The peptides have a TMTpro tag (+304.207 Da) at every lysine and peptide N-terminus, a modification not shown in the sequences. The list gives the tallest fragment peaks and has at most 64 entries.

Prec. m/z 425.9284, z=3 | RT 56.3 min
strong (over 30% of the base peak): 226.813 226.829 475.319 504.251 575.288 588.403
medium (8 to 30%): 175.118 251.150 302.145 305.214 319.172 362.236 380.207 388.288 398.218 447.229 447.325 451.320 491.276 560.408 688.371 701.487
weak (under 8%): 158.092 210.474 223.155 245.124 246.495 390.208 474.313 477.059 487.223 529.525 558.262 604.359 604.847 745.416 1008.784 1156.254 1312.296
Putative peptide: GIILAGGAGSR, probability 99%
Mods: only the fixed ones; Elemental formula: C49[13C]7H99N15[15N]2O16; Measured neutral mass: 1274.763 Da; Residues whose order the peaks leave open: G9-S10
Assignments:
m/z 158.092: y1-NH3
m/z 175.118: y1
m/z 245.124: y2-NH3
m/z 302.145: y3-NH3
m/z 305.214: intact tag
m/z 319.172: y3
m/z 362.236: b1
m/z 390.208: y4
m/z 447.229: y5
m/z 447.325: a2
m/z 475.319: b2
m/z 487.223: y6-NH3
m/z 504.251: y6
m/z 558.262: y7-NH3
m/z 560.408: a3
m/z 575.288: y7
m/z 588.403: b3
m/z 688.371: y8
m/z 701.487: b4

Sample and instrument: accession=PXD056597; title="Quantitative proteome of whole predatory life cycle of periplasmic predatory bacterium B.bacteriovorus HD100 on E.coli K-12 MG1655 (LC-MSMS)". Sample: Bdellovibrio bacteriovorus HD100. Conditions of this sample: strain: HD100 and K-12 MG1655; material: cell pellet; genotype: wild type; medium: Ca/HEPES buffer. Protease used: trypsin. Acquisition instrument: Orbitrap Fusion Lumos.